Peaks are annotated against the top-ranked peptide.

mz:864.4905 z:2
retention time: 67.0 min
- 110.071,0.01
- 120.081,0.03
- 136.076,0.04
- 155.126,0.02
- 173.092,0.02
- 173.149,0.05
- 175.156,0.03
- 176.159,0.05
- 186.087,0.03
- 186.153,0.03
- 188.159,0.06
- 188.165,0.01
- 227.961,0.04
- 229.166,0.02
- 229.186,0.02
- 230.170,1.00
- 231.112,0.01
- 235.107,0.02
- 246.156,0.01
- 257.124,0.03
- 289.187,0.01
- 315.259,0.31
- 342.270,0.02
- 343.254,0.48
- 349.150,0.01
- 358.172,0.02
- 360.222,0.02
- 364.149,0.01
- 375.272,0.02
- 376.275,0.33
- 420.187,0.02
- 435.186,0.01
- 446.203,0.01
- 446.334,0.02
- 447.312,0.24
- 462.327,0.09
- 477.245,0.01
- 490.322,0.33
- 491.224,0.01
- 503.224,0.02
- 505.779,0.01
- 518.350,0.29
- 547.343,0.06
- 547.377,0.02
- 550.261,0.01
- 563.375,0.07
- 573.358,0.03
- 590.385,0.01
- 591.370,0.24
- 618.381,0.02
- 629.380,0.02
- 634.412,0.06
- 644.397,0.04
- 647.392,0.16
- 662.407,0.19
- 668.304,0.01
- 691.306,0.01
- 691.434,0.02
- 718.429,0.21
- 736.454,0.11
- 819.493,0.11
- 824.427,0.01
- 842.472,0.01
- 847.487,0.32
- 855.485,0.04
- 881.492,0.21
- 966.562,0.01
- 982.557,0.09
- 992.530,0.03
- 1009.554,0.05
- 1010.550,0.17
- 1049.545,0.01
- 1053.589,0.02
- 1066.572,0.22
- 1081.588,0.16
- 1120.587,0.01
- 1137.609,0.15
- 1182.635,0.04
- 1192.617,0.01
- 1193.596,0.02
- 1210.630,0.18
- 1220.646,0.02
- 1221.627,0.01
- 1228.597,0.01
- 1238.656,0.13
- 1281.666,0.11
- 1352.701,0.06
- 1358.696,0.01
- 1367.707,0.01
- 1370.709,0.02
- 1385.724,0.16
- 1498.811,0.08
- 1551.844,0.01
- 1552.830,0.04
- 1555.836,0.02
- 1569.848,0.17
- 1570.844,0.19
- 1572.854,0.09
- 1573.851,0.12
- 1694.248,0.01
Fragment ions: 376.275 y1 +K(+229.16); 447.312 y2 +A; 518.350 y3 +A; 647.392 y4 +E; 718.429 y5 +A; 881.492 y6 +Y; 1009.554 y7 +Q; 1066.572 y8 +G; 1137.609 y9 +A; 1238.656 y10 +T; 1385.724 y11 +F; 343.254 b1 +(+229.16)-L; 490.322 b2 +F; 591.370 b3 +T; 662.407 b4 +A; 847.487 b6 +GQ; 1010.550 b7 +Y; 1081.588 b8 +A; 1210.630 b9 +E; 1281.666 b10 +A; 1352.701 b11 +A; 629.380 y4-H2O; 1049.545 y8-NH3; 1120.587 y9-NH3; 1220.646 y10-H2O; 1221.627 y10-NH3; 1367.707 y11-H2O; 573.358 b3-H2O; 644.397 b4-H2O; 992.530 b7-H2O; 1192.617 b9-H2O; 1193.596 b9-NH3; 315.259 a1; 462.327 a2; 563.375 a3; 634.412 a4; 819.493 a6; 982.557 a7; 1053.589 a8; 1182.635 a9; 855.485 precursor-H2O²⁺; 173.092 int TA; 186.087 int GQ; 235.107 int YA; 257.124 int AGQ; 349.150 int GQY; 358.172 int TAGQ; 364.149 int YAE; 420.187 int AGQY; 435.186 int YAEA; 120.081 imm(F); 136.076 imm(Y); 230.170 intact tag
Possible sequences:
- (+229.16)-LFTAGQYAEAAK(+229.16) - 99%
Mods: a TMT 6/10/11-plex tag on the N-terminus and a TMT 6/10/11-plex tag on K12
Chemical formula: C74[13C]8H128N16[15N]2O22
Error: +0.3 ppm
Intensity explained: 81%
Bonds covered: 11 of 11
Taxon: Drosophila melanogaster
Order not fixed by the main ion series: none

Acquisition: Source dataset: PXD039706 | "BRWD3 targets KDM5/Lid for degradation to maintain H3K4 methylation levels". The sample under study is from Drosophila melanogaster. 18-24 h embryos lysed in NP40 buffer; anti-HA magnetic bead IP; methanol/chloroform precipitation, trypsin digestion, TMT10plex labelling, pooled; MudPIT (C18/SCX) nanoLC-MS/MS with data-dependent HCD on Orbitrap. Experimental condition: material: embryos; time: 18-24 h after egg laying; extract: anti-HA immunoprecipitation; mixed conditions: BRWD3-HA IP and Oregon-R control IP, 3 replicates each. Digested with trypsin. Instrument: Orbitrap Fusion, HCD.